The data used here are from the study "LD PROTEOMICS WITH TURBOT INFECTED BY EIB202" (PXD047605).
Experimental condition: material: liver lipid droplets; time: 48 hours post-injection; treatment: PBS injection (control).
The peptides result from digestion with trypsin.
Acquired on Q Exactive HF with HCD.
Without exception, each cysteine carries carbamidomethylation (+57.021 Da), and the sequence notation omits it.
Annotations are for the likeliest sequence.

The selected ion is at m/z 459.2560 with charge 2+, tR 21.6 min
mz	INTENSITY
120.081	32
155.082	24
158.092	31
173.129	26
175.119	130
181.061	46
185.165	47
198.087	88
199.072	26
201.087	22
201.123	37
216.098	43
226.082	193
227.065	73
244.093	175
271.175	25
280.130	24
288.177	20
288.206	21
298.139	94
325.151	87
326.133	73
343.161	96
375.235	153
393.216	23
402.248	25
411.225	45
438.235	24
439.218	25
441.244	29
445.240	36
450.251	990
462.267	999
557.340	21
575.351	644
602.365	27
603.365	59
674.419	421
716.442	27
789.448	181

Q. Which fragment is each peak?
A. 175.119: y1 +R | 288.206: y2 +L | 375.235: y3 +S | 462.267: y4 +S | 575.351: y5 +I | 288.177: y5++ | 674.419: y6 +V | 789.448: y7 +D | 244.093: b2 +QD | 343.161: b3 +V | 158.092: y1-NH3 | 271.175: y2-NH3 | 445.240: y4-NH3 | 557.340: y5-H2O | 226.082: b2-H2O | 227.065: b2-NH3 | 325.151: b3-H2O | 326.133: b3-NH3 | 438.235: b4-H2O | 439.218: b4-NH3 | 216.098: a2 | 450.251: prec-H2O++ | 173.129: int(IS-CO) | 201.123: int(IS)

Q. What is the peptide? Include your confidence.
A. QDVISSLR, probability 0.99

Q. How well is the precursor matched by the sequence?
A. Using the theoretical m/z of 459.2562, one obtains an error of -0.4 ppm.

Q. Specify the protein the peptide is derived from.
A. Zinc finger and BTB domain-containing protein 5-like (F2P81_007614, A0A6A4T3E8), residues 22 to 29; it is shared, with other genes numbering 1.

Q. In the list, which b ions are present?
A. b2 and b3.